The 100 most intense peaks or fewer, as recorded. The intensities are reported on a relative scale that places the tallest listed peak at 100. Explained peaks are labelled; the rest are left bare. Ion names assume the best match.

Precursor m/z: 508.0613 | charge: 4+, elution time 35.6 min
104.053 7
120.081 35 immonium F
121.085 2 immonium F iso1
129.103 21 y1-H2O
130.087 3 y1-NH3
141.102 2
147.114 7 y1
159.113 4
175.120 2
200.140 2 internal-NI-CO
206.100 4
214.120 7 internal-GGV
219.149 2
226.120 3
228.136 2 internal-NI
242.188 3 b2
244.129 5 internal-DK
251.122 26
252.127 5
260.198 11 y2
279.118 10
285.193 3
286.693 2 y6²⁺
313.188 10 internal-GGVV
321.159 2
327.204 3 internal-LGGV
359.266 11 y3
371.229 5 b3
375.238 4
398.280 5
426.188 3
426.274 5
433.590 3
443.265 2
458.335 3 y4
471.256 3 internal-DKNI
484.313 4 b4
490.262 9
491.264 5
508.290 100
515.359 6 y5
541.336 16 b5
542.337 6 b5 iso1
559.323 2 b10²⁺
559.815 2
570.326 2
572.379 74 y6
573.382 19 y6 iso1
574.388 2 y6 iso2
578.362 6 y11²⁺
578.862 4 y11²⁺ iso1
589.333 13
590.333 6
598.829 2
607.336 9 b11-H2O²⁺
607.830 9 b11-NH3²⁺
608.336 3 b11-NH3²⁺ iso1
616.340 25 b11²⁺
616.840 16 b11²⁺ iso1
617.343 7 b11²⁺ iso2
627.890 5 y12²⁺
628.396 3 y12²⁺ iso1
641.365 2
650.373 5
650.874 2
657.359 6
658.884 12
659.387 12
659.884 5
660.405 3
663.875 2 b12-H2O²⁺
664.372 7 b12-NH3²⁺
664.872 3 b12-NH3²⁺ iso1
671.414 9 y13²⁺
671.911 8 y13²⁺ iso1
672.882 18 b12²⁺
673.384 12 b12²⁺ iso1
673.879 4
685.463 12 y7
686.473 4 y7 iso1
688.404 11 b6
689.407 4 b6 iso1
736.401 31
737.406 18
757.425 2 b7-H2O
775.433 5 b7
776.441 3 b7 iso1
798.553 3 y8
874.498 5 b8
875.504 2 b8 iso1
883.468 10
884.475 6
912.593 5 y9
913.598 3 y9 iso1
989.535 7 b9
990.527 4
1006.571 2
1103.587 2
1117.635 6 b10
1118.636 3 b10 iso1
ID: KLELGFSVDKNILGGVVLK - high, 99%
Mods: none; Elemental formula: C94H161N23O26; Matched intensity: 58%; Bond coverage: 17 of 18; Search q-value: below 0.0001; Protein: ATP synthase subunit delta (atpH, Q72E01); Residues: 140-158; Order taken from the database: K1-L2

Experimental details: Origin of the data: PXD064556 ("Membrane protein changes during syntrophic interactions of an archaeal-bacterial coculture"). Organisms in this study: Nitratidesulfovibrio vulgaris str. Hildenborough and Methanococcus maripaludis S2. Conditions of this sample: material: whole cells; medium: CCMA medium, anaerobic, 37 °C; time: stationary phase. Enzymatic digestion was performed using trypsin. Instrument = Orbitrap Exploris 480; fragmentation = HCD.